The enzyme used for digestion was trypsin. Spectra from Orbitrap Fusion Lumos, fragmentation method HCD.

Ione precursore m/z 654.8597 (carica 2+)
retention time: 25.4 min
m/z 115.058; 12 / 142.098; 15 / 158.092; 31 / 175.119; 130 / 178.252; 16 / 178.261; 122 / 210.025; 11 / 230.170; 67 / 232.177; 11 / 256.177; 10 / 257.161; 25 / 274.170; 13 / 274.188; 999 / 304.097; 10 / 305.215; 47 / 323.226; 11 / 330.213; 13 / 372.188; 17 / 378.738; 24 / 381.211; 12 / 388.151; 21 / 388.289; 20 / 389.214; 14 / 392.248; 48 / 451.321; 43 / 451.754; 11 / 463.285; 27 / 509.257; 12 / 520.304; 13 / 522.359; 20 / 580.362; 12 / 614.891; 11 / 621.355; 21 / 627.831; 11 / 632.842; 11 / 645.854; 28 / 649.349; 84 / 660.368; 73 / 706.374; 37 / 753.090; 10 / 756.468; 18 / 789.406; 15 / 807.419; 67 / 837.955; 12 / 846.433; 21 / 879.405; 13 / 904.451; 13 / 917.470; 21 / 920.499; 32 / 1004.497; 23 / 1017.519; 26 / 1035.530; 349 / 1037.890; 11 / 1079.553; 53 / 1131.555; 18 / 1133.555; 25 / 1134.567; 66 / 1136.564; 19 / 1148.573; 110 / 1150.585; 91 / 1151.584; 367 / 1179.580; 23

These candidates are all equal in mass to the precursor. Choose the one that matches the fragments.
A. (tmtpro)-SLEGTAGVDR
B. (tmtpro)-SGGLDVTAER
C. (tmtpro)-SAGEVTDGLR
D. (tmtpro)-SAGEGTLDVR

Option D, (tmtpro)-SAGEGTLDVR. How many b and y ions match? 5 for A, 3 for B, 9 for C and 15 for D.

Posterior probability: 99%
Marked peaks:
- y(1)+ +R, 175.119
- y(2)+ +V, 274.188
- y(3)+ +D, 389.214
- y(6)+ +GTL, 660.368
- y(7)+ +E, 789.406
- y(8)+ +G, 846.433
- y(9)+ +A, 917.470
- b(1)+ +(tmtpro)-S, 392.248
- b(2)+ +A, 463.285
- b(3)+ +G, 520.304
- b(4)+ +E, 649.349
- b(5)+ +G, 706.374
- b(6)+ +T, 807.419
- b(7)+ +L, 920.499
- b(8)+ +D, 1035.530
- y(1)-NH3+, 158.092
- y(2)-H2O+, 256.177
- y(2)-NH3+, 257.161
- y(3)-NH3+, 372.188
- b(8)-H2O+, 1017.519
- a(4)+, 621.355
- p-H2O++, 645.854
- cleaved tag, 305.215